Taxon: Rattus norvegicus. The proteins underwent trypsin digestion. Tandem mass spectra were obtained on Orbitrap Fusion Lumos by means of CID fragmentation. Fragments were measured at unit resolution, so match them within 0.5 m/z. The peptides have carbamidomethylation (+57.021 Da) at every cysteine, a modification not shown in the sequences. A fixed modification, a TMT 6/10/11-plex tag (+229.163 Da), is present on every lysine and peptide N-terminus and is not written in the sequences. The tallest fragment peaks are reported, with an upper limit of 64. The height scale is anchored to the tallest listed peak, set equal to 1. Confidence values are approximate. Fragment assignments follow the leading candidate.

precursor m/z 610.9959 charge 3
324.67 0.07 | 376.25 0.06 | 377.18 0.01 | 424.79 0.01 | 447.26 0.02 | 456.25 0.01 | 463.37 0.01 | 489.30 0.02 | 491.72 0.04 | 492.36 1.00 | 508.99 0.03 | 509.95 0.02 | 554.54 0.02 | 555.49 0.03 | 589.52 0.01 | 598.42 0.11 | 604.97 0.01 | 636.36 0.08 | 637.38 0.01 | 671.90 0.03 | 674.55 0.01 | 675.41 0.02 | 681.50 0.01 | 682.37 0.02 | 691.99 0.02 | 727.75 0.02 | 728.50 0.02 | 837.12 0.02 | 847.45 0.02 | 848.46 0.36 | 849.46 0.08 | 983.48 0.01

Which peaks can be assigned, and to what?
376.25 is y1 +K, 489.30 is y2 +I, 636.36 is y3 +F, 848.46 is y5 +PD, 324.67 is b3++ +RFD, 983.48 is b6 +YGD, 492.36 is b6++, 598.42 is b8++ +PD, 671.90 is b9++ +F, 728.50 is b10++ +I, 377.18 is y1 iso1, 637.38 is y3 iso1, 849.46 is y5 iso1

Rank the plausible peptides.
RFDYGDPDFIK
How sure: 99%

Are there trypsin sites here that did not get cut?
1; cleavage was missed after R1.

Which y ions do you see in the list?
y1, y2, y3 and y5.

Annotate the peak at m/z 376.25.
Assignment for m/z 376.25: y1, i.e. the last residue (K), charge 1+.

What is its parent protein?
Cytochrome P450 2D3 (Cyp2d3, P12938), residues 197 to 207.